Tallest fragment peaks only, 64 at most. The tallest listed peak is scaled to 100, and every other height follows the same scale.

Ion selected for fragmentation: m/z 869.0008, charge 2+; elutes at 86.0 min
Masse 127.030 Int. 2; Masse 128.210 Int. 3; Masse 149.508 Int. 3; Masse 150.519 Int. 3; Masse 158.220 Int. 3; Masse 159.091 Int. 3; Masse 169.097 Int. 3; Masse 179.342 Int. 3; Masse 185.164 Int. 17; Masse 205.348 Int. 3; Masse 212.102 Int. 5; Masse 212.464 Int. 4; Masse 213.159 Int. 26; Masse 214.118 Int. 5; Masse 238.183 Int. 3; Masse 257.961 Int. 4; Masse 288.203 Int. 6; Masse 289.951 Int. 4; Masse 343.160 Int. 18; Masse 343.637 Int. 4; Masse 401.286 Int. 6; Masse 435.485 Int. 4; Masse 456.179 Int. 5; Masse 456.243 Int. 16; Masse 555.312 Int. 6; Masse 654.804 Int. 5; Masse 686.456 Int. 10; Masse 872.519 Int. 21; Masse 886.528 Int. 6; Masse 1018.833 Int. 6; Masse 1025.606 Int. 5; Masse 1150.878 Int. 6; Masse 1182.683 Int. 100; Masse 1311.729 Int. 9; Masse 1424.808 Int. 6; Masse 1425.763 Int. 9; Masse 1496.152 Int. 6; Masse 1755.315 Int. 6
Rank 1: VLVNEPNVADTIAILR (prob. 99%)
Modified residues: none
Formula: C77H133N21O24
Calculated mass: 1735.9832 Da
Precursor error: +2.2 ppm
Share of listed intensity explained: 72%
Bonds covered: 8 of 15
Protein: Chaperone protein ClpB (clpB, A0A2K8U632)
Precursor neutral mass: 1735.987 Da
Residues whose order the peaks leave open: V1-L2, P6-V8, A9-D10, T11-A13, L15-R16
Annotated peaks: 185.164 [a2] | 212.102 [internal-PN] | 213.159 [b2] | 214.118 [internal-VN] | 288.203 [y2] | 343.160 [internal-VNE] | 401.286 [y3] | 456.243 [internal-LVNE] | 555.312 [b5] | 686.456 [y6] | 872.519 [y8] | 1182.683 [y11] | 1311.729 [y12] | 1425.763 [y13]

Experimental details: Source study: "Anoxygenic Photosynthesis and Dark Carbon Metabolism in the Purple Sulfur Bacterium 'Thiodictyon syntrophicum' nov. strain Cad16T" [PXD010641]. The analysed material came from Candidatus Thiodictyon syntrophicum str. Cad16. Purple sulfur bacterium str. Cad16T cultures were incubated in dialysis bags in the Lake Cadagno chemocline for three months. Samples were taken during day (light) and night (dark) to compare the proteome by label-free quantitative proteomics. Proteolysis: trypsin. Instrument: Q Exactive (fragmentation by HCD).